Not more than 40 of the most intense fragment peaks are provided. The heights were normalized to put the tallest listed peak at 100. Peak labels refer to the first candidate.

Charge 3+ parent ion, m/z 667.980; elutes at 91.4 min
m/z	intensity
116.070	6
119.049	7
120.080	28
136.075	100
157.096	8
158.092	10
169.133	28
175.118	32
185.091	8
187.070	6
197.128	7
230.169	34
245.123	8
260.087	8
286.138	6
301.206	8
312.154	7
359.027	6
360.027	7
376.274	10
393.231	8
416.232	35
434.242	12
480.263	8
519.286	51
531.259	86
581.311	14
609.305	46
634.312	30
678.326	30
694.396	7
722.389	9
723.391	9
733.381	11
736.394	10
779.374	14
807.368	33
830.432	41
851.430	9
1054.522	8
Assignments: y1 175.12; y5 519.29; y6 634.31; y7 733.38; y8 830.43; b1 301.21; b2 416.23; b3 531.26; b4 678.33; b5 807.37; y1-NH3 158.09; y2-NH3 245.12; a5 779.37; int(PV-CO) 169.13; int(PV) 197.13; int(DGS) 260.09; int(DPV) 312.15; immonium F 120.08; immonium Y 136.08; cleaved tag 230.17
Proposed peptide: (+229.16)-ADN(+0.98)FEYSDPVDGSISR
Confidence: 99%
Mods: a TMT 6/10/11-plex tag on the N-terminus and deamidation on N3
Bond coverage: 10 of 15
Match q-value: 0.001
Measured neutral mass: 2000.918 Da
Order not fixed by the main ion series: Y6-D8, G12-S15

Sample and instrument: The sample analysed here came from Homo sapiens. Sample conditions: strain: KKU-100; material: biliary tract cancer cells; extract: whole proteome. Protein digestion was performed with trypsin. Instrument of acquisition: Q Exactive.